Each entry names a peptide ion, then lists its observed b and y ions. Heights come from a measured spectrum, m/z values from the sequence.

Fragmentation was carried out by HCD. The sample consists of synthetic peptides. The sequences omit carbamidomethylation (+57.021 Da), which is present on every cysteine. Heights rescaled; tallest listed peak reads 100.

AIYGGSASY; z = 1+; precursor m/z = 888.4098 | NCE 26
185.13 = 11 <b2>; 269.11 = 23 <y2>; 340.15 = 8 <y3>; 348.19 = 11 <b3>; 405.21 = 13 <b4>
427.18 = 6 <y4>; 462.23 = 18 <b5>; 484.20 = 12 <y5>; 541.23 = 38 <y6>; 549.27 = 35 <b6>
620.30 = 40 <b7>; 704.29 = 100 <y7>; 707.34 = 33 <b8>; 817.37 = 3 <y8>

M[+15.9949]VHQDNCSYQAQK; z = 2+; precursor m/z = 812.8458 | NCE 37
147.11 = 100 <y1>; 275.17 = 58 <y2>; 346.21 = 97 <y3>; 371.15 = 19 <b6^2>; 384.17 = 81 <b3>
474.27 = 44 <y4>; 512.23 = 20 <b4>; 689.79 = 67 <y11^2>; 741.30 = 19 <b6>; 884.39 = 14 <y7>
988.36 = 55 <b8>; 998.44 = 27 <y8>; 1113.46 = 55 <y9>; 1151.42 = 15 <b9>; 1241.52 = 59 <y10>

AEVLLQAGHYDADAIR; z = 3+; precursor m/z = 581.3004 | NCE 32
175.12 = 13 <y1>; 201.09 = 100 <b2>; 288.20 = 2 <y2>; 300.16 = 41 <b3>; 359.24 = 24 <y3>
413.24 = 7 <b4>; 474.27 = 4 <y4>; 480.73 = 16 <y8^2>; 509.24 = 13 <y9^2>; 526.32 = 2 <b5>
544.76 = 26 <y10^2>; 545.30 = 12 <y5>; 608.79 = 20 <y11^2>; 660.33 = 18 <y6>; 665.33 = 67 <y12^2>
721.87 = 47 <y13^2>; 771.41 = 29 <y14^2>; 823.39 = 27 <y7>; 835.93 = 2 <y15^2>; 960.45 = 11 <y8>
1017.47 = 23 <y9>; 1088.51 = 22 <y10>; 1216.57 = 6 <y11>; 1329.65 = 2 <y12>

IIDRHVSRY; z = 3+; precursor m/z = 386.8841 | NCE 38
182.08 = 16 <y1>; 318.18 = 5 <b5^2>; 331.17 = 22 <y5^2>; 338.18 = 7 <y2>; 409.23 = 61 <y6^2>
425.21 = 38 <y3>; 466.74 = 43 <y7^2>; 523.28 = 100 <y8^2>; 524.28 = 60 <y4>; 661.34 = 47 <y5>

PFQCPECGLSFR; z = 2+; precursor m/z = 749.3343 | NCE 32
175.12 = 4 <y1>; 245.13 = 24 <b2>; 322.19 = 3 <y2>; 373.19 = 24 <b3>; 409.22 = 6 <y3>
483.23 = 8 <y8^2>; 533.22 = 8 <b4>; 563.24 = 5 <y9^2>; 579.32 = 6 <y5>; 739.36 = 12 <y6>
868.40 = 5 <y7>; 965.45 = 100 <y8>; 1125.48 = 48 <y9>; 1253.54 = 26 <y10>; 1400.61 = 9 <y11>

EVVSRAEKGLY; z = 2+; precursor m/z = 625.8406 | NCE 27
182.08 = 100 <y1>; 229.12 = 42 <b2>; 295.17 = 14 <y2>; 328.19 = 6 <b3>; 352.19 = 9 <y3>
450.25 = 7 <b8^2>; 478.76 = 30 <b9^2>; 480.28 = 17 <y4>; 511.79 = 33 <y9^2>; 535.30 = 94 <b10^2>
561.32 = 16 <y10^2>; 571.32 = 6 <b5>; 642.36 = 4 <b6>; 680.36 = 7 <y6>; 771.40 = 42 <b7>
899.49 = 58 <b8>; 923.49 = 23 <y8>; 956.52 = 26 <b9>; 1022.56 = 42 <y9>

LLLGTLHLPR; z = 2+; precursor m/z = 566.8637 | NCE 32
175.12 = 9 <y1>; 227.18 = 85 <b2>; 272.17 = 30 <y2>; 318.20 = 2 <y5^2>; 340.26 = 3 <b3>
368.73 = 6 <y6^2>; 385.26 = 21 <y3>; 397.24 = 22 <y7^2>; 397.28 = 2 <b4>; 453.78 = 74 <y8^2>
498.33 = 2 <b5>; 510.32 = 28 <y9^2>; 522.31 = 37 <y4>; 635.40 = 28 <y5>; 736.45 = 18 <y6>
748.47 = 8 <b7>; 793.47 = 87 <y7>; 861.56 = 3 <b8>; 906.55 = 100 <y8>